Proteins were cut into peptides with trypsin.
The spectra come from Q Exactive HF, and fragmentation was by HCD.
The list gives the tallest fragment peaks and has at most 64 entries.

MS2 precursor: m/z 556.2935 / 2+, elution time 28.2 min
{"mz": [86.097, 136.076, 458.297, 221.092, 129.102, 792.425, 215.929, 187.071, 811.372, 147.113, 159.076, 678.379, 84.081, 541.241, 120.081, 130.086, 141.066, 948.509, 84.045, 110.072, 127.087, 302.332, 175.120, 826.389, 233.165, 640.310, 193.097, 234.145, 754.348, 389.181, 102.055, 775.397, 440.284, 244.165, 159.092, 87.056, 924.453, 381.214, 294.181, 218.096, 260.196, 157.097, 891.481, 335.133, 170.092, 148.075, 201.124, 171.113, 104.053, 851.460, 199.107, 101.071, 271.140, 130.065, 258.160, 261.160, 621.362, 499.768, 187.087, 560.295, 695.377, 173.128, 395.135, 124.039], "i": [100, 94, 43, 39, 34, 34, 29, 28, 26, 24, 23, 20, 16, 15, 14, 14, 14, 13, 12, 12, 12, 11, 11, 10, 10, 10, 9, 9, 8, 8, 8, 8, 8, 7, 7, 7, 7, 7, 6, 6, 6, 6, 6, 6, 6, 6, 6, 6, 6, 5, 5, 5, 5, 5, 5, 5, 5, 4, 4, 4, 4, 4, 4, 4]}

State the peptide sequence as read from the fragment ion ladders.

The uncharged mass of the precursor at m/z 556.2935 (2+) is 1110.572 Da.

y series, read from the C-terminus, starting from water plus a proton (19.018):
y1 147.113: +128.095 = K
y2 260.196: +113.083 = L/I
y4 458.297: +198.101 = tentatively P + T, order unknown
y5 621.362: +163.065 = Y
y6 678.379: +57.017 = G
y7 792.425: +114.046 = N
y ion 948.509: +156.084 = tentatively R, or G + V, order unknown
Delta (MH+ - last y): 163.07 = Y

These singly charged ions give only part of the sequence: Y[156.084 Da]NGY[198.101 Da]LK. L stands for leucine or isoleucine, which have the same mass.

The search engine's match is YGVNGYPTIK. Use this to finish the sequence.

156.084 = GV (calculated 156.090)
198.101 = PT (calculated 198.100)
Whole peptide: calculated 1110.571 Da, measured 1110.572.

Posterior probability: 0.99
Identified fragments:
y_1: 147.11
y_2: 260.20
y_4: 458.30
y_5: 621.36
y_6: 678.38
y_7: 792.43
y_9: 948.51
b_2: 221.09
y_1-H2O: 129.10
y_1-NH3: 130.09
y_4-H2O: 440.28
y_7-NH3: 775.40
a_2: 193.10
int(GV): 157.10
int(PT-CO): 171.11
int(PT): 199.11
int(GVN): 271.14
int(NGY): 335.13
imm(K-NH3): 84.08
imm(L/I): 86.10
imm(N): 87.06
imm(Y): 136.08
Likely interfering peptide: GELGNVC[Carbamidomethyl]FSK/2 at m/z 555.77, with b_2 187.07, y_2 234.15, y_3 381.21, y_4 541.24, y_5 640.31, y_7 811.37